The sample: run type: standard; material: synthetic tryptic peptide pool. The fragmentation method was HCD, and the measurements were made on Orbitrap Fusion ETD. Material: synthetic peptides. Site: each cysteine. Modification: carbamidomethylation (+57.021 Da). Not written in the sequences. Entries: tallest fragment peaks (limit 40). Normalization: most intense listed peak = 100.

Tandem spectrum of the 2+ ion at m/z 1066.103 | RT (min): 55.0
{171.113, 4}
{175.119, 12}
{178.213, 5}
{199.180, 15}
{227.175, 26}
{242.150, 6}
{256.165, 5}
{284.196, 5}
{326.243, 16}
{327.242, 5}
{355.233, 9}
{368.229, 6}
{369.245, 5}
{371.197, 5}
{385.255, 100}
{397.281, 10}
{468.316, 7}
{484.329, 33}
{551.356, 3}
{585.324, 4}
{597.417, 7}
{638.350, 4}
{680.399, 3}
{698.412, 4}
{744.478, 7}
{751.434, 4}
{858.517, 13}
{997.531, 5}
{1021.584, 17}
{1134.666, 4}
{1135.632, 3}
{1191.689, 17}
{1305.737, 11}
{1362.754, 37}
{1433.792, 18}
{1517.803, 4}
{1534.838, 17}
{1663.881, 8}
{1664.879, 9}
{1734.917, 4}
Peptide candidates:
  IIVAAETAGNGLYNFIVPLR (confidence 0.99)
PTMs: none
Cleavages seen: 15 of 19
Cleavage: one end was not made by the enzyme
Stretches of unproven order: E6-T7, F15-I16, P18-L19
Interpreted peaks: 171.113 (int. VA); 175.119 (y1); 199.180 (a2); 227.175 (b2); 242.150 (int. VAA); 284.196 (int. IVA); 326.243 (b3); 327.242 (b3 13C); 355.233 (int. IVAA); 368.229 (y3-NH3); 371.197 (int. VAAE); 385.255 (y3); 397.281 (b4); 468.316 (b5); 484.329 (y4); 680.399 (b7-H2O); 698.412 (b7); 744.478 (y6); 751.434 (b8-H2O); 858.517 (y7); 997.531 (b11); 1021.584 (y8); 1134.666 (y9); 1191.689 (y10); 1305.737 (y11); 1362.754 (y12); 1433.792 (y13); 1663.881 (y15); 1664.879 (y15 13C); 1734.917 (y16)